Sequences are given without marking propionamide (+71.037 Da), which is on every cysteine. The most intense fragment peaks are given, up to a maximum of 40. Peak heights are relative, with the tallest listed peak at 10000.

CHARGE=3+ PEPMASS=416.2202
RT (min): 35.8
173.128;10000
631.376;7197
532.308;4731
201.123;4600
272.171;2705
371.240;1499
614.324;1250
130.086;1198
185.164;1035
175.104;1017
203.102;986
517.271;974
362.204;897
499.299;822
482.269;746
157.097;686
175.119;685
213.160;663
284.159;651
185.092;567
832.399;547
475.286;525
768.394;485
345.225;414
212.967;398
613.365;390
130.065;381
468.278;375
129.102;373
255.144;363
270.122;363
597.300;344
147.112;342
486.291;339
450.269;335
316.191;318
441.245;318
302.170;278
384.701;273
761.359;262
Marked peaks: 175.104 -> a2, 175.119 -> y1, 185.092 -> b2-18, 203.102 -> b2, 255.144 -> y2-17, 272.171 -> y2, 284.159 -> b3-18, 302.170 -> b3, 371.240 -> y3, 468.278 -> b5-18, 482.269 -> y4-17, 486.291 -> b5, 499.299 -> y4, 597.300 -> y5-17, 614.324 -> y5, 761.359 -> y6, 768.394 -> y7-64, 832.399 -> y7
Potential peptides:
#1 TTVLAM[Oxidation]DQVPR, 99%
Bond coverage: 9 of 10 | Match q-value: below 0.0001 | From protein: NAD(P) transhydrogenase, mitochondrial (NNT, P11024) | Residues: 172-182 | Taxon: Bos taurus | Residues whose order the peaks leave open: none

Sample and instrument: The sample was taken from Bos taurus. Cleavage enzyme: trypsin. Spectrometer: Q Exactive HF.